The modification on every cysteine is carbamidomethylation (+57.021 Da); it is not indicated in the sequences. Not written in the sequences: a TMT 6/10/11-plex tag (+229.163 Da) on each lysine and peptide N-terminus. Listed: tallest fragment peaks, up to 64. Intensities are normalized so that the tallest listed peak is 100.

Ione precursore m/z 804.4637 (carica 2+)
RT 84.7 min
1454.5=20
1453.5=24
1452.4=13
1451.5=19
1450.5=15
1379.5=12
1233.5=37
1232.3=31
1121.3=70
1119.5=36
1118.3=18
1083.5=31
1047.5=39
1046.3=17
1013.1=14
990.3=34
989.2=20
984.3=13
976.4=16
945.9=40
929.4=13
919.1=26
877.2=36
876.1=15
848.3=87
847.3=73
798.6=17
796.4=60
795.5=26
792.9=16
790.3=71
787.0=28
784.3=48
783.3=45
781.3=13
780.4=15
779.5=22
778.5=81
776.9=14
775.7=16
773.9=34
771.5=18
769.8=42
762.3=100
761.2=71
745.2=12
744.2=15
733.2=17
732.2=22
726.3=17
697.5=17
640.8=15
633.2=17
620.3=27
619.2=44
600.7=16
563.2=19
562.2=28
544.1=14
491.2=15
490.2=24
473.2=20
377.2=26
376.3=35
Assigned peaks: 376.3 -> y1; 562.2 -> y2; 633.2 -> y3; 761.2 -> y4; 876.1 -> y5; 989.2 -> y6; 1118.3 -> y7; 490.2 -> b2; 619.2 -> b3; 732.2 -> b4; 847.3 -> b5; 1046.3 -> b7; 1232.3 -> b8; 544.1 -> y2-H2O; 744.2 -> y4-NH3; 795.5 -> precursor-H2O^2
Best match: FIEIDQAWK
Assignment confidence: 0.99
Mods: only the fixed ones
Formula: C71[13C]8H120N14[15N]2O19
Theoretical neutral mass: 1606.9125 Da
Intensity explained: 25%
Cleavages seen: 7 of 8
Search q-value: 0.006
Protein: DnaJ homolog subfamily C member 24 (Dnajc24, Q91ZF0)
Protein's organism: Mus musculus
Order not shown by the fragments: F1-I2

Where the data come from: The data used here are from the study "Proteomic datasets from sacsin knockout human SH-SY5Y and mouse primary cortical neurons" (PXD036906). This sample is of Mus musculus origin. Digestion protease: trypsin. Dissociation method: CID. Fragment masses are of low resolution, good to about 0.5 m/z.